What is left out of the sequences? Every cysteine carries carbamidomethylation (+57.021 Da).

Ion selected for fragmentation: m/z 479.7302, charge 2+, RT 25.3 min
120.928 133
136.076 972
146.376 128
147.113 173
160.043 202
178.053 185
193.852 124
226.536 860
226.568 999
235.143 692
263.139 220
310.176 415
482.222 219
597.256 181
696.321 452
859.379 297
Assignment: VYVDGDYK
Estimated confidence: almost certain
Modifications: none
Molecular formula: C44H63N9O15
Monoisotopic mass: 957.4444 Da
Precursor error: +1.5 ppm
Bonds covered: 6 of 7
Residues the ladder does not order: G5-D6
Assignments:
120.928 133 n/a
136.076 972 immonium Y
146.376 128 n/a
147.113 173 y1
160.043 202 n/a
178.053 185 n/a
193.852 124 n/a
226.536 860 n/a
226.568 999 n/a
235.143 692 a2
263.139 220 b2
310.176 415 y2
482.222 219 y4
597.256 181 y5
696.321 452 y6
859.379 297 y7

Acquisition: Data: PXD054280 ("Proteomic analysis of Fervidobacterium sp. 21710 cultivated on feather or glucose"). The sample: organism: Fervidobacterium sp; strain: DSM 21710; genome: CP126500. For digestion, trypsin was used. Instrument for these spectra: Orbitrap Exploris 480.